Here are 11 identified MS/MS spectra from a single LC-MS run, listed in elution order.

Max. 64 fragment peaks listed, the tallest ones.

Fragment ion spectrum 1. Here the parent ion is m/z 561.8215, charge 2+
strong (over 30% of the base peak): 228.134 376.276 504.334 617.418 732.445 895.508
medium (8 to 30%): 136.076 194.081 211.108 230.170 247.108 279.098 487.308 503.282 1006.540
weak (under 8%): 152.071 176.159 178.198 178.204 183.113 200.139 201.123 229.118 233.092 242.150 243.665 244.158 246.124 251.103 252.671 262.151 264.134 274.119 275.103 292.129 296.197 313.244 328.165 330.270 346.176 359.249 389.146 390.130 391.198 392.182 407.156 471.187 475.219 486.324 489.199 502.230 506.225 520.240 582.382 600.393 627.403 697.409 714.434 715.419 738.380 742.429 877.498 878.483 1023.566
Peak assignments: 136.076 = immonium Y; 200.139 = a(2); 201.123 = DL-CO internal; 211.108 = b(2)-NH3; 228.134 = b(2); 229.118 = DL internal; 230.170 = intact tag; 242.150 = LQ internal; 251.103 = YD-CO internal; 264.134 = QY-CO internal; 279.098 = YD internal; 292.129 = QY internal; 359.249 = y(1)-NH3; 376.276 = y(1); 391.198 = b(3); 392.182 = YDL internal; 407.156 = QYD internal; 486.324 = y(2)-H2O; 487.308 = y(2)-NH3; 489.199 = b(4)-NH3; 503.282 = y(6)-H2O++; 504.334 = y(2); 506.225 = b(4); 520.240 = QYDL internal; 600.393 = y(3)-NH3; 617.418 = y(3); 714.434 = y(4)-H2O; 715.419 = y(4)-NH3; 732.445 = y(4); 877.498 = y(5)-H2O; 878.483 = y(5)-NH3; 895.508 = y(5); 1006.540 = y(6)-NH3; 1023.566 = y(6)
Proposed peptides:
- VQYDLQK[+229.1629] | 0.99
Modifications: a TMT 6/10/11-plex tag on K7
Precursor neutral mass: 1121.628 Da

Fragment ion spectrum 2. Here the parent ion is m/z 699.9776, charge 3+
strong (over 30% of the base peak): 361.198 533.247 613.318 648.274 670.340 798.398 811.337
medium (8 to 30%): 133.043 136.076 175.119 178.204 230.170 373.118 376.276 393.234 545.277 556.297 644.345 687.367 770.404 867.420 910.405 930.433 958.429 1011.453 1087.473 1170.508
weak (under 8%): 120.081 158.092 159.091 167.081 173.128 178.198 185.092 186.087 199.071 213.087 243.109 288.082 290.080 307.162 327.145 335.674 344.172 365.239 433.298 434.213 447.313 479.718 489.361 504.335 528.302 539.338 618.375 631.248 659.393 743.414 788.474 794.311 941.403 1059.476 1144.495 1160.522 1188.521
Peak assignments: 133.043 = immonium C(cam); 136.076 = immonium Y; 158.092 = y(1)-NH3; 159.091 = immonium W; 175.119 = y(1); 186.087 = GQ internal; 230.170 = intact tag; 243.109 = GGQ internal; 288.082 = N[+0.9840]GD internal; 290.080 = C[+57.0215]E internal; 344.172 = y(2)-NH3; 361.198 = y(2); 365.239 = a(1); 393.234 = b(1); 528.302 = a(2); 533.247 = y(4); 556.297 = b(2); 613.318 = b(3); 631.248 = y(5)-NH3; 648.274 = y(5); 670.340 = b(4); 770.404 = a(5); 794.311 = y(6)-NH3; 798.398 = b(5); 811.337 = y(6); 910.405 = y(7); 930.433 = a(6); 941.403 = b(6)-NH3; 958.429 = b(6); 1011.453 = y(8); 1059.476 = a(7); 1087.473 = b(7); 1160.522 = a(8); 1170.508 = b(8)-H2O; 1188.521 = b(8)
Proposed peptides:
- [+229.1629]-YYGGQC[+57.0215]ETVYN[+0.9840]GDWR | 0.99
Modifications: a TMT 6/10/11-plex tag on the N-terminus, carbamidomethylation on C6 and deamidation on N11
Precursor neutral mass: 2096.911 Da

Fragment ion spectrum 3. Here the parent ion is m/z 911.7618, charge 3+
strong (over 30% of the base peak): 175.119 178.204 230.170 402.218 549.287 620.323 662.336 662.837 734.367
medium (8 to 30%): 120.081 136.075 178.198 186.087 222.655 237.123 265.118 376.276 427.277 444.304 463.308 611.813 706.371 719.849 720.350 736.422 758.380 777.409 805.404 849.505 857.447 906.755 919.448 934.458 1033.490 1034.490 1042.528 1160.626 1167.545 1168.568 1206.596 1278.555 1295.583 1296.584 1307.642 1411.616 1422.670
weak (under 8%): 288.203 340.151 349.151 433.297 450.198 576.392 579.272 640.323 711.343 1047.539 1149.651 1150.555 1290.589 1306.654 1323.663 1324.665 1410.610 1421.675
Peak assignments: 120.081 = immonium F; 136.075 = immonium Y; 175.119 = y(1); 186.087 = AN internal; 222.655 = y(3)++; 230.170 = intact tag; 237.123 = TY-CO internal; 265.118 = TY internal; 349.151 = YGQ internal; 402.218 = b(2); 427.277 = y(3)-NH3; 444.304 = y(3); 450.198 = TYGQ internal; 549.287 = b(3); 611.813 = y(10)++; 620.323 = b(4); 662.336 = y(11)++; 706.371 = a(5); 719.849 = y(12)++; 734.367 = b(5); 758.380 = y(6)-NH3; 777.409 = a(6); 805.404 = b(6); 857.447 = y(7)-NH3; 919.448 = b(7); 1033.490 = b(8); 1034.490 = b(8) M+1; 1042.528 = y(9)-NH3; 1278.555 = b(10)-NH3; 1295.583 = b(10); 1296.584 = b(10) M+1; 1323.663 = y(11); 1324.665 = y(11) M+1; 1410.610 = b(11); 1421.675 = y(12)-NH3; 1422.670 = y(12)-NH3 M+1
Proposed peptides:
- [+229.1629]-GDFANANNFDN[+0.9840]TYGQVSEDLRR | 0.99
Modifications: a TMT 6/10/11-plex tag on the N-terminus and deamidation on N11
Precursor neutral mass: 2732.264 Da

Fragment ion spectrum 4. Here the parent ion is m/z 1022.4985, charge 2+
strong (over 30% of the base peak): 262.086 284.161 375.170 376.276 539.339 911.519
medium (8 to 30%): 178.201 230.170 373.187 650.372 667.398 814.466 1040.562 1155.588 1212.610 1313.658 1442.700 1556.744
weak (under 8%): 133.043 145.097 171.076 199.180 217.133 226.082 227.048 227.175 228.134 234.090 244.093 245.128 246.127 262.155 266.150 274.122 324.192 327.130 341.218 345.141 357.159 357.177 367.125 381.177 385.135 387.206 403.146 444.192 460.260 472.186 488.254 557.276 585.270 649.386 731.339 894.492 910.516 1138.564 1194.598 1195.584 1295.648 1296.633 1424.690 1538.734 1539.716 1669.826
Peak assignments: 133.043 = immonium C(cam); 199.180 = LL-CO internal; 217.133 = PF-CO internal; 226.082 = NE-H2O internal; 227.175 = LL internal; 228.134 = LN internal; 230.170 = intact tag; 234.090 = a(2); 244.093 = NE internal; 245.128 = PF internal; 246.127 = C[+57.0215]L-CO internal; 262.086 = b(2); 274.122 = C[+57.0215]L internal; 327.130 = NET-H2O internal; 341.218 = LLN internal; 345.141 = NET internal; 357.159 = b(3)-H2O; 357.177 = LNE internal; 373.187 = PFQ internal; 375.170 = b(3); 376.276 = y(1); 387.206 = C[+57.0215]LL internal; 403.146 = ETGD internal; 460.260 = a(4); 488.254 = b(4); 539.339 = y(2); 585.270 = b(5)-NH3; 649.386 = y(3)-H2O; 650.372 = y(3)-NH3; 667.398 = y(3); 731.339 = b(6); 814.466 = y(4); 894.492 = y(5)-NH3; 911.519 = y(5); 1040.562 = y(6); 1138.564 = y(7)-NH3; 1155.588 = y(7); 1194.598 = y(8)-H2O; 1195.584 = y(8)-NH3; 1212.610 = y(8); 1295.648 = y(9)-H2O; 1296.633 = y(9)-NH3; 1313.658 = y(9); 1424.690 = y(10)-H2O; 1442.700 = y(10); 1538.734 = y(11)-H2O; 1539.716 = y(11)-NH3; 1556.744 = y(11); 1669.826 = y(12)
Proposed peptides:
- TC[+57.0215]LLNETGDEPFQYK[+229.1629] | 0.99
Modifications: carbamidomethylation on C2 and a TMT 6/10/11-plex tag on K15
Precursor neutral mass: 2042.982 Da

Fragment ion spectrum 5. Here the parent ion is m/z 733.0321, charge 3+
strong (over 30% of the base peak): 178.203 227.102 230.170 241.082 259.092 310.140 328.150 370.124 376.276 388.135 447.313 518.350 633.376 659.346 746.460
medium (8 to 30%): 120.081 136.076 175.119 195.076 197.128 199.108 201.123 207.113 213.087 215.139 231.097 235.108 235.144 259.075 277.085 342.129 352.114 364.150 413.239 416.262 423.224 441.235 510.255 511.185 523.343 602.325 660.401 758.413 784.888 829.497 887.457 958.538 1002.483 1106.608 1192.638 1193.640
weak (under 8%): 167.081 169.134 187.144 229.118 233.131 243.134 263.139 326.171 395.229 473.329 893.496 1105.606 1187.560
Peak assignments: 120.081 = immonium F; 187.144 = TI-CO internal; 197.128 = TI-H2O internal; 199.108 = PE-CO internal; 201.123 = IS internal; 207.113 = SF-CO internal; 215.139 = TI internal; 227.102 = PE internal; 229.118 = LD internal; 230.170 = intact tag; 231.097 = a(2); 235.108 = SF internal; 241.082 = b(2)-H2O; 243.134 = EI internal; 259.075 = EM[+15.9949]-H2O internal; 259.092 = b(2); 277.085 = EM[+15.9949] internal; 310.140 = PET-H2O internal; 328.150 = PET internal; 364.150 = SFE internal; 370.124 = b(3)-H2O; 376.276 = y(1); 388.135 = b(3); 441.235 = IPET internal; 447.313 = y(2); 511.185 = SFEM[+15.9949] internal; 518.350 = y(3); 633.376 = y(4); 746.460 = y(5); 829.497 = y(6)-CH4SO; 893.496 = y(6); 958.538 = y(7)-CH4SO; 1105.606 = y(8)-CH4SO; 1106.608 = y(8)-CH4SO M+1; 1192.638 = y(9)-CH4SO; 1193.640 = y(9)-CH4SO M+1
Proposed peptides:
- EEEIPETISFEM[+15.9949]LDAAK[+229.1629] | 0.98
Modifications: oxidation on M12 and a TMT 6/10/11-plex tag on K17
Precursor neutral mass: 2196.074 Da

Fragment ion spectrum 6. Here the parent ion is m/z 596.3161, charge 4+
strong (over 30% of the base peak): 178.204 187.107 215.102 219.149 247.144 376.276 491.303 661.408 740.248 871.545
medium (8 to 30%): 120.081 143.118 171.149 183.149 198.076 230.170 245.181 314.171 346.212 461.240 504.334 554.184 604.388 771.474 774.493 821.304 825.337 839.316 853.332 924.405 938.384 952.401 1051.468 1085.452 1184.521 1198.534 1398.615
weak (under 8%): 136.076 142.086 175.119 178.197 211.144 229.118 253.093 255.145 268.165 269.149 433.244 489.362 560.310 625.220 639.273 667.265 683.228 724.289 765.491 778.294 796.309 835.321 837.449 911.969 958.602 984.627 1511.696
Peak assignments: 120.081 = immonium F; 183.149 = IP-CO internal; 187.107 = a(2); 211.144 = IP internal; 215.102 = b(2); 219.149 = VF-CO internal; 229.118 = DI internal; 230.170 = intact tag; 247.144 = VF internal; 253.093 = DH internal; 268.165 = PIG internal; 314.171 = b(3); 346.212 = VVF internal; 376.276 = y(1); 433.244 = a(4); 461.240 = b(4); 491.303 = y(2); 560.310 = b(5); 604.388 = y(3); 661.408 = y(4); 774.493 = y(5); 871.545 = y(6); 911.969 = y(15)++; 984.627 = y(7); 1398.615 = b(13); 1511.696 = b(14)
Proposed peptides:
- DVVFVVGEGEDHDIPIGIDK[+229.1629] | 0.99
Modifications: a TMT 6/10/11-plex tag on K20
Precursor neutral mass: 2381.235 Da

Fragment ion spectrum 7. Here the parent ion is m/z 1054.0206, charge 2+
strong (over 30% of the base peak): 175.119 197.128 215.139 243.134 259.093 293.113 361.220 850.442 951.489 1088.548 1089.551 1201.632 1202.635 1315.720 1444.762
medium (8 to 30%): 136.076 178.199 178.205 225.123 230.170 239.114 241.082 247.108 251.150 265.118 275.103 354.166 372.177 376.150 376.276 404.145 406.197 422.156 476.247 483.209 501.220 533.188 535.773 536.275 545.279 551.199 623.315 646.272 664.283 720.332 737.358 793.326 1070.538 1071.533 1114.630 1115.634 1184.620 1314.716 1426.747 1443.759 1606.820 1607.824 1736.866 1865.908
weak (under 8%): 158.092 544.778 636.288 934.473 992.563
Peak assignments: 136.076 = immonium Y; 158.092 = y(1)-NH3; 175.119 = y(1); 215.139 = a(2); 225.123 = b(2)-H2O; 239.114 = HT internal; 241.082 = EE-H2O internal; 243.134 = b(2); 251.150 = LH internal; 259.093 = EE internal; 265.118 = EY-CO internal; 275.103 = EY-H2O internal; 293.113 = EY internal; 354.166 = b(3)-H2O; 361.220 = y(3); 372.177 = b(3); 404.145 = EEY-H2O internal; 406.197 = YEL internal; 422.156 = EEY internal; 476.247 = y(4); 483.209 = b(4)-H2O; 501.220 = b(4); 535.773 = y(9)-H2O++; 536.275 = y(9)-H2O++ M+1; 544.778 = y(9)++; 545.279 = y(9)++ M+1; 551.199 = EEYE internal; 623.315 = y(5); 636.288 = a(5); 646.272 = b(5)-H2O; 664.283 = b(5); 720.332 = y(6)-NH3; 737.358 = y(6); 793.326 = b(6); 850.442 = y(7); 951.489 = y(8); 1070.538 = y(9)-H2O; 1088.548 = y(9); 1089.551 = y(9) M+1; 1201.632 = y(10); 1202.635 = y(10) M+1; 1314.716 = y(11); 1443.759 = y(12); 1606.820 = y(13)
Proposed peptides:
- EIEEYELLHTLNFDSVR | 0.99
Modifications: none
Precursor neutral mass: 2106.027 Da

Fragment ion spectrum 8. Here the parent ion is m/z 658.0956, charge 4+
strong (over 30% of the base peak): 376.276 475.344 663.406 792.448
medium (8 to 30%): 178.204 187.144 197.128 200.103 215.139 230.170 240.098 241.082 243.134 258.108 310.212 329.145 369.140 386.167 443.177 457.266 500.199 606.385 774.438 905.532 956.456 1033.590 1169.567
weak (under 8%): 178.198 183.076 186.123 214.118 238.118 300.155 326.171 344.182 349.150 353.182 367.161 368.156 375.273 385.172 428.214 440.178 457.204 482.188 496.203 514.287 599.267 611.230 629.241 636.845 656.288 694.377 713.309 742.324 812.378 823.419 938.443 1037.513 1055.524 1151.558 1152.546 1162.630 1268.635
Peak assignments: 186.123 = VN-CO internal; 187.144 = a(2); 197.128 = b(2)-H2O; 200.103 = AQ internal; 214.118 = VN internal; 215.139 = b(2); 230.170 = intact tag; 240.098 = QE-H2O internal; 243.134 = LE internal; 258.108 = QE internal; 300.155 = LEG internal; 310.212 = b(3)-H2O; 326.171 = TLE-H2O internal; 329.145 = DVN internal; 344.182 = TLE internal; 368.156 = QEQ-H2O internal; 376.276 = y(1); 385.172 = EGPT internal; 386.167 = QEQ internal; 428.214 = DVNV internal; 443.177 = PTED internal; 457.204 = AQEQ internal; 457.266 = b(4); 475.344 = y(2); 514.287 = b(5); 606.385 = y(3); 636.845 = y(9)-H2O++; 656.288 = PTEDVN internal; 663.406 = y(4); 694.377 = b(7)-H2O; 774.438 = y(5)-H2O; 792.448 = y(5); 823.419 = b(8)-H2O; 905.532 = y(6); 938.443 = b(9)-H2O; 956.456 = b(9); 1033.590 = y(7); 1037.513 = b(10)-H2O; 1055.524 = b(10); 1152.546 = b(11)-NH3; 1162.630 = y(8); 1169.567 = b(11); 1268.635 = b(12)
Proposed peptides:
- ITLEGPTEDVNVAQEQIEGMVK[+229.1629] | 0.99
Modifications: a TMT 6/10/11-plex tag on K22
Precursor neutral mass: 2628.353 Da

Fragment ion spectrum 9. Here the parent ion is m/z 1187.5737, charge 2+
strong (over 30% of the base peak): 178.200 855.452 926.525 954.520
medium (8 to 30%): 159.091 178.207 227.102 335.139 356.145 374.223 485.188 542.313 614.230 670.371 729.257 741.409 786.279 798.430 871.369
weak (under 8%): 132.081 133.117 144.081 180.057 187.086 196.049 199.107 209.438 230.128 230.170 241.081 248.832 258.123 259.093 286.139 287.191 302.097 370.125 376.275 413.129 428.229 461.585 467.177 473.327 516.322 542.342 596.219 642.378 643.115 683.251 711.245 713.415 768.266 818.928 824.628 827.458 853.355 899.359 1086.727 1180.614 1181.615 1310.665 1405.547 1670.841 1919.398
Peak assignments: 159.091 = immonium W; 230.170 = intact tag; 286.139 = DGL internal; 287.191 = b(1); 302.097 = EDG internal; 356.145 = PEE internal; 374.223 = b(2); 485.188 = PEEE internal; 542.313 = b(4); 614.230 = PEEEE internal; 642.378 = a(5); 670.371 = b(5); 713.415 = a(6); 729.257 = PEEEED internal; 741.409 = b(6); 798.430 = b(7); 827.458 = a(8); 855.452 = b(8); 926.525 = a(9); 954.520 = b(9); 1180.614 = b(11); 1181.615 = b(11) M+1
Proposed peptides:
- [+229.1629]-GSPAQAGGVPEEEEDGLVAWF | 0.90
Modifications: a TMT 6/10/11-plex tag on the N-terminus
Precursor neutral mass: 2373.133 Da
Cleavage: one end was not made by the enzyme

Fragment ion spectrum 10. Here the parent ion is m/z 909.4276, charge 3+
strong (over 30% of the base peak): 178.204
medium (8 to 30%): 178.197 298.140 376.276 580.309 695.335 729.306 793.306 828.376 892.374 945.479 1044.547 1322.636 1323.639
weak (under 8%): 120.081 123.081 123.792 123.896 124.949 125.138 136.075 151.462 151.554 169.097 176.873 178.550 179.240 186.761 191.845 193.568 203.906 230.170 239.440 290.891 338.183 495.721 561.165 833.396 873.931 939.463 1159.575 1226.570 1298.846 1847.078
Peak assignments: 136.075 = immonium Y; 230.170 = intact tag; 338.183 = y(2); 580.309 = y(4); 695.335 = y(5); 945.479 = y(7); 1044.547 = y(8); 1159.575 = y(9); 1322.636 = y(10)
Proposed peptides:
- [+229.1629]-EC[+57.0215]C[+57.0215]DVPAETLYDVLHDIEYR | 0.90
Modifications: a TMT 6/10/11-plex tag on the N-terminus, carbamidomethylation on C2 and carbamidomethylation on C3
Precursor neutral mass: 2725.261 Da
Cleavage: one end was not made by the enzyme

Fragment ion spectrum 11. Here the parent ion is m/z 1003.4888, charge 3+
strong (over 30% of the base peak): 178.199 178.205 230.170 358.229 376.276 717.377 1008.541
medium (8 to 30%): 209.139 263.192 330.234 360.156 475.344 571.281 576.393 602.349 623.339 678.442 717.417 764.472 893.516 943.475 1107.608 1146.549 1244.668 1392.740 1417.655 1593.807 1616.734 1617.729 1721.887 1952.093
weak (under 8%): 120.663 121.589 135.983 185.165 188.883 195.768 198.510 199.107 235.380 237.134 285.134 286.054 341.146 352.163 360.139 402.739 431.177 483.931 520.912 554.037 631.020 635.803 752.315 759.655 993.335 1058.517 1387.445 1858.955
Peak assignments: 209.139 = HV-CO internal; 230.170 = intact tag; 237.134 = HV internal; 285.134 = FH internal; 330.234 = a(1); 352.163 = HVD internal; 358.229 = b(1); 360.139 = TEE internal; 360.156 = PFD internal; 376.276 = y(1); 431.177 = TEEA internal; 475.344 = y(2); 576.393 = y(3); 602.349 = b(3); 717.377 = b(4); 764.472 = y(5); 893.516 = y(6); 943.475 = b(6); 1008.541 = y(7); 1107.608 = y(8); 1146.549 = y(18)++; 1244.668 = y(9)
Proposed peptides:
- [+229.1629]-QPFDPEN[+0.9840]TEEAEFHVDESTTVK[+229.1629] | 0.90
Modifications: a TMT 6/10/11-plex tag on the N-terminus, deamidation on N7 and a TMT 6/10/11-plex tag on K22
Precursor neutral mass: 3007.445 Da

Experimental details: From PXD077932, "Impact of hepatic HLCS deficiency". Sample species: Mus musculus. Recorded for this sample: run type: fraction series; material: liver; genotype: Hlcs floxed; time: 24 h fasted; tmt mix: eGFP-injected control and iCre-injected Hlcs liver knockout; fraction: 21. Digest: trypsin. Fragmentation: HCD; instrument: Orbitrap Fusion Lumos.